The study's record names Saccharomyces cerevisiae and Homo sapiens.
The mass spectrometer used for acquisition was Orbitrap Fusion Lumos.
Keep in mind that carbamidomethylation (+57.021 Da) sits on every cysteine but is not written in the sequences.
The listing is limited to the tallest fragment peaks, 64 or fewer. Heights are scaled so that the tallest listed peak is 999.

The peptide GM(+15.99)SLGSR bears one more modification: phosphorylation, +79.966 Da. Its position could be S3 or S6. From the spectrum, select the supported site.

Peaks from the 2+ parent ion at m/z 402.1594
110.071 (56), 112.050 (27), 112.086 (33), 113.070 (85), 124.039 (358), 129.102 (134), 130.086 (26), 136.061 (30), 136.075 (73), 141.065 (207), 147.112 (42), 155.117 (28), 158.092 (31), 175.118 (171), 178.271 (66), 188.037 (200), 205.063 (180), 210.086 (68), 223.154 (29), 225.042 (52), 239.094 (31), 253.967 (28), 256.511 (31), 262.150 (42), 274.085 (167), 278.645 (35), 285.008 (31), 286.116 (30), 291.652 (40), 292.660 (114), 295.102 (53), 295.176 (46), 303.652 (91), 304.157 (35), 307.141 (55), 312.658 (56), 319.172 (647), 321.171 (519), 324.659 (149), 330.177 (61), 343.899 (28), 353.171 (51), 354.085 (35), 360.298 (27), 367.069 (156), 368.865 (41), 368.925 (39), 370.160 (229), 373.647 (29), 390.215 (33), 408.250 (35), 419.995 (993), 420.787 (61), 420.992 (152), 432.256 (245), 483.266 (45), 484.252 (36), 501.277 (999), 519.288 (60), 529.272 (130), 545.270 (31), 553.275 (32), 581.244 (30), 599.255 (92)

It is on S3, making the peptide GM(+15.99)S(+79.97)LGSR. When tested against y2 at 262.150, y3 at 319.172 and y4 at 432.256, the placement at S3 holds and the placement at S6 does not.

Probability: 0.99
What each peak is:
- 112.09: Imm-R-NH3
- 141.07: b2-CH4SO
- 158.09: y1-NH3
- 175.12: y1
- 205.06: b2
- 262.15: y2
- 274.09: b3-H3PO4
- 319.17: y3
- 324.66: y6-H3PO4²⁺
- 353.17: p-H3PO4²⁺
- 370.16: p-CH4SO²⁺
- 373.65: y6²⁺
- 432.26: y4
- 501.28: y5-H3PO4
- 581.24: y5-H2O
- 599.26: y5